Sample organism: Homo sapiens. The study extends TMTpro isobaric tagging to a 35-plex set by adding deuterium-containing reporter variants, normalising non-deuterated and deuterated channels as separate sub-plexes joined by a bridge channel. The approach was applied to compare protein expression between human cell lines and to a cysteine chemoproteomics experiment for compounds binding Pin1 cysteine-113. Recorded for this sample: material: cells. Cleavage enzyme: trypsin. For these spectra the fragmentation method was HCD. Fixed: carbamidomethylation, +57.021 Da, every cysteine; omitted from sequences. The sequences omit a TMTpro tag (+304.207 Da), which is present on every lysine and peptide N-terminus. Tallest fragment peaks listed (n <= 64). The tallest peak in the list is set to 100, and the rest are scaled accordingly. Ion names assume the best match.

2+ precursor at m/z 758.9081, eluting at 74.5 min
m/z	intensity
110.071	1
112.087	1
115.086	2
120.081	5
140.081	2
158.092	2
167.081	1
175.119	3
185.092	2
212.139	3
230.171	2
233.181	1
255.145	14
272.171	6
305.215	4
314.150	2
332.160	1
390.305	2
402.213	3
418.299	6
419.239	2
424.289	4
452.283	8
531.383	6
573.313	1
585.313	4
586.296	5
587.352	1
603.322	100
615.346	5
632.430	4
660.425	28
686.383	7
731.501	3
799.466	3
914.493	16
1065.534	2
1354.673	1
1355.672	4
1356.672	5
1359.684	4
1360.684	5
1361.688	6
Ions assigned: 175.119 -> y_1 +R, 272.171 -> y_2 +P, 419.239 -> y_3 +F, 603.322 -> y_5 +PS, 1065.534 -> y_9, 452.283 -> b_1 +F, 615.346 -> b_2 +Y, 686.383 -> b_3 +A, 799.466 -> b_4 +L, 914.493 -> b_5 +D, 158.092 -> y_1-NH3, 255.145 -> y_2-NH3, 402.213 -> y_3-NH3, 585.313 -> y_5-H2O, 586.296 -> y_5-NH3, 424.289 -> a_1, 587.352 -> a_2, 167.081 -> internal PS-H2O, 185.092 -> internal PS, 314.150 -> internal PSF-H2O, 332.160 -> internal PSF, 112.087 -> immonium R-NH3, 120.081 -> immonium F, 305.215 -> intact tag
Putative peptide: FYALDPSFPR (almost certain)
Modifications: only the fixed ones
Elemental formula: C67[13C]7H106N14[15N]2O18
Precursor error: -2.0 ppm
Explained intensity: 70%
Measured neutral mass: 1515.802 Da